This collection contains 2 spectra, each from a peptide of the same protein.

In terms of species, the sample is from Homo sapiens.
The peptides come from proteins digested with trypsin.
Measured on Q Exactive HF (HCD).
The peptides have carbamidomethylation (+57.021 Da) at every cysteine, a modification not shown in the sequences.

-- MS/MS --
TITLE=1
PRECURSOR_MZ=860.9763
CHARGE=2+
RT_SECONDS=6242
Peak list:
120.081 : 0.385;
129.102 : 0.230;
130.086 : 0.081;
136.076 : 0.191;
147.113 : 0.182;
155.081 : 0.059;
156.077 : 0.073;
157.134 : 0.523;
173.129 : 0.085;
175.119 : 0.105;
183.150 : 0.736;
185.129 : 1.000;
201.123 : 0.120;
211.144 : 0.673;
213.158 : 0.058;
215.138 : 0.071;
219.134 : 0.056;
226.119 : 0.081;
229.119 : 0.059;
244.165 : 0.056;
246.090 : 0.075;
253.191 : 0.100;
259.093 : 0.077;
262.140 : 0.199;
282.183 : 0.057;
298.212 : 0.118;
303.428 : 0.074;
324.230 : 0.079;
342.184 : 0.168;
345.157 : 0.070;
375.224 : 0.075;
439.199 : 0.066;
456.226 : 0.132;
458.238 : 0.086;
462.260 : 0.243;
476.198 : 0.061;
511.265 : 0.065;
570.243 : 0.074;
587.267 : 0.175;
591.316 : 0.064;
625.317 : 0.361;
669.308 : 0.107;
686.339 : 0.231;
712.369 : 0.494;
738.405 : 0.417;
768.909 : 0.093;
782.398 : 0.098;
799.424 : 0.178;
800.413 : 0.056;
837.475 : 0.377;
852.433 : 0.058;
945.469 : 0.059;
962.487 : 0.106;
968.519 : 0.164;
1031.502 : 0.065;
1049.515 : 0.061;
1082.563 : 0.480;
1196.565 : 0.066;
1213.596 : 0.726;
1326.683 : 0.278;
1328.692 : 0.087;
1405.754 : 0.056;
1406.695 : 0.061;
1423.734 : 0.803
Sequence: ALLPLMNMVIYSIDK (confidence 99%)
Annotated peaks: 185.129: b2, 1423.734: y12, 183.150: internal-LP-CO, 1213.596: y10, 211.144: internal-LP, 157.134: a2, 712.369: y12++, 1082.563: y9, 738.405: y6, 837.475: y7, 625.317: y5, 1326.683: y11, 462.260: y4, 686.339: internal-PLMNMV, 129.102: y1-H2O, 262.140: y2, 136.076: imm(Y), 147.113: y1, 587.267: internal-PLMNM, 342.184: internal-PLM, 968.519: y8, 456.226: internal-PLMN, 201.123: internal-SI, 298.212: b3, 768.909: y13++, 173.129: internal-SI-CO, 130.086: y1-NH3, 324.230: internal-LLP, 246.090: internal-MN, 375.224: y3, 345.157: internal-NMV, 1196.565: y10-NH3, 1406.695: y12-NH3, 476.198: internal-MNMV, 229.119: internal-ID, 213.158: internal-VI

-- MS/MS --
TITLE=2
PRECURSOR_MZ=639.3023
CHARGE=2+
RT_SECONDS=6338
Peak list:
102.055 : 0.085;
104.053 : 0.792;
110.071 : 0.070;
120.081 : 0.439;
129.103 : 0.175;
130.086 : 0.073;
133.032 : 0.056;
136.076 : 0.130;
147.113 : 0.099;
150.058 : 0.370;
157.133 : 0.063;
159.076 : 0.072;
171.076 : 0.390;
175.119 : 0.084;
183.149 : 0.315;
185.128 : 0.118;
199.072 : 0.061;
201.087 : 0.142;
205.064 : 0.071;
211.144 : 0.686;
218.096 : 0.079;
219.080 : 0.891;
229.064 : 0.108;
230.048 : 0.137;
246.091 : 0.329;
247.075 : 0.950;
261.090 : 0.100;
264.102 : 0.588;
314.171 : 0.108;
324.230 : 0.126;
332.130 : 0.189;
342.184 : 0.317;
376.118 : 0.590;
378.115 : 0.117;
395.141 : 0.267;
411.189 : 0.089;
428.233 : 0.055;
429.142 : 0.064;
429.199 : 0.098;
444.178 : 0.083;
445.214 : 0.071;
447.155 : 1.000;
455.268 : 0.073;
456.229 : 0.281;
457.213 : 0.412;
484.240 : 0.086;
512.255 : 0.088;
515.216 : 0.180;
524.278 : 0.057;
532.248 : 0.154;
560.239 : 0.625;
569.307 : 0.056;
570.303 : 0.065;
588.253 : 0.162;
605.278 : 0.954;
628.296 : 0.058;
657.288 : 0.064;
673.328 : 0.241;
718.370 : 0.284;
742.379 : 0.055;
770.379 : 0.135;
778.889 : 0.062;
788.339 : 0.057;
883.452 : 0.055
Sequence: DMEALLPLMNM (confidence 99%)
Annotated peaks: 447.155: b4, 605.278: y5, 247.075: b2, 219.080: a2, 104.053: imm(M), 211.144: internal-LP, 560.239: b5, 376.118: b3, 264.102: y2, 150.058: y1, 246.091: y2-H2O, 342.184: internal-PLM, 183.149: internal-LP-CO, 718.370: y6, 456.229: internal-PLMN, 395.141: y3, 673.328: b6, 332.130: internal-MEA, 588.253: y5-NH3, 532.248: a5, 201.087: internal-EA, 770.379: b7, 324.230: internal-LLP, 185.128: internal-AL, 378.115: y3-NH3, 229.064: b2-H2O, 314.171: internal-EAL, 261.090: internal-ME, 102.055: imm(E), 455.268: internal-LPLM, 445.214: internal-MEAL, 429.142: b4-H2O, 157.133: internal-AL-CO, 883.452: b8, 742.379: a7

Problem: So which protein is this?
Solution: PAT complex subunit CCDC47 (CCDC47, Q96A33).

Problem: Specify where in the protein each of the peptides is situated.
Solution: DMEALLPLMNM (375-385), ALLPLMNMVIYSIDK (378-392).

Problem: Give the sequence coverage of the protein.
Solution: 4% of the protein: 18 of 483 residues.